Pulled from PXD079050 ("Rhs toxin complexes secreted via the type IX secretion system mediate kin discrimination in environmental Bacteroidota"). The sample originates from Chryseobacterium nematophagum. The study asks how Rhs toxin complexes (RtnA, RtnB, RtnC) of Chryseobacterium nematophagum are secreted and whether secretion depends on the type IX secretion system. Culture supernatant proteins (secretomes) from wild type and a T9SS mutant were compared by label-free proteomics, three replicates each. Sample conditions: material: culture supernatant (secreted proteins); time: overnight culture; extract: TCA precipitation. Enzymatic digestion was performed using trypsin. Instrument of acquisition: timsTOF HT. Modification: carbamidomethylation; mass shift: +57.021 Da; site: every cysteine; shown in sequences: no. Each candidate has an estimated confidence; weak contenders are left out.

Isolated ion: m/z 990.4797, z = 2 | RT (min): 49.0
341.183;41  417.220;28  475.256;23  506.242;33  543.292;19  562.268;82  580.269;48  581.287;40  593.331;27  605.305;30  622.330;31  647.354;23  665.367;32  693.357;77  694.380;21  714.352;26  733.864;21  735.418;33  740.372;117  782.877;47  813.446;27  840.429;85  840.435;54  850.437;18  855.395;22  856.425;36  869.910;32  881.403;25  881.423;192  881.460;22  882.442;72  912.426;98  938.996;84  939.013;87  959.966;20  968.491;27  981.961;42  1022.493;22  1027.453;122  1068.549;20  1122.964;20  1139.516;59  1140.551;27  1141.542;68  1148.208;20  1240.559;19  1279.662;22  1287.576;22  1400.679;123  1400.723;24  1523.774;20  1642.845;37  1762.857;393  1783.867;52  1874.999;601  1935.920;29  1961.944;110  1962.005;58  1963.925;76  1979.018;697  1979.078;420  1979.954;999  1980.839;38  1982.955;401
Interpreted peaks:
740.37	y6
855.40	y7 +D
912.43	y8 +G
1027.45	y9 +N[Deamidated]
1140.55	y10 +I
1287.58	y11 +F
1400.68	y12 +L
881.42	y15 2+ +PTY
417.22	b4
580.27	b5 +Y
693.36	b6 +L
840.43	b7 +F
1068.55	b9 +IN[Deamidated]
562.27	b5-H2O
665.37	a6
981.96	precursor-NH3 2+
1979.95	precursor
Best match: AFPTYLFIN[Deamidated]GDGEEIHR
Est. probability: 99%
Modifications: deamidation on N9; Elemental formula: C91H130N22O28; Explained intensity: 34%; Bonds covered: 9 of 16; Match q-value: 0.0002